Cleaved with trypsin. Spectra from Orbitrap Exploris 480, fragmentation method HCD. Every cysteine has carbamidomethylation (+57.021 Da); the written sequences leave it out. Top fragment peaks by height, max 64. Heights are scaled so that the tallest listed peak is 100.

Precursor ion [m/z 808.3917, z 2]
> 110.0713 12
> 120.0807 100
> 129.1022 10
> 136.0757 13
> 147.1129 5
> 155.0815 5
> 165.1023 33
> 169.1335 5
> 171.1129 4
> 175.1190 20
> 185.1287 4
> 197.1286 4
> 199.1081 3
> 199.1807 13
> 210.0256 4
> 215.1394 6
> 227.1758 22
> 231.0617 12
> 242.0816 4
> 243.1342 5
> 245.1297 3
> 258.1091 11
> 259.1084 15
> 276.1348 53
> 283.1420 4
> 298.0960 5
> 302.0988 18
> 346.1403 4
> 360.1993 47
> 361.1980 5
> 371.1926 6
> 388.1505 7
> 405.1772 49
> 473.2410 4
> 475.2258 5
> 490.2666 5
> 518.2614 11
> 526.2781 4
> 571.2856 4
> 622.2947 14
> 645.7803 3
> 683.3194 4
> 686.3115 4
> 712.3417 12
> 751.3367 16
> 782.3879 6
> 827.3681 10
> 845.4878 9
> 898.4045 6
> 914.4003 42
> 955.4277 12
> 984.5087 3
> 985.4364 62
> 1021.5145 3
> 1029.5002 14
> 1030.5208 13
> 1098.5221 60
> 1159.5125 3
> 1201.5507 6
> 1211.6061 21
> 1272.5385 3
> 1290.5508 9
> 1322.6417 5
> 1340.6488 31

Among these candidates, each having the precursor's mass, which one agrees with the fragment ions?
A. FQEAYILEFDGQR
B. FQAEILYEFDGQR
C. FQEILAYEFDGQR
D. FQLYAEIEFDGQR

C: FQEILAYEFDGQR.

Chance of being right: 99%
Annotation: 175.1190 (y1), 360.1993 (y3), 475.2258 (y4), 622.2947 (y5), 751.3367 (y6), 914.4003 (y7), 985.4364 (y8), 1098.5221 (y9), 1211.6061 (y10), 1340.6488 (y11), 276.1348 (b2), 405.1772 (b3), 518.2614 (b4), 1322.6417 (y11-H2O), 259.1084 (b2-NH3), 388.1505 (b3-NH3), 490.2666 (a4), 185.1287 (int(LA)), 199.1807 (int(IL-CO)), 215.1394 (int(EI-CO)), 227.1758 (int(IL)), 243.1342 (int(EI)), 258.1091 (int(QE)), 371.1926 (int(QEI)), 120.0807 (F immonium), 136.0757 (Y immonium)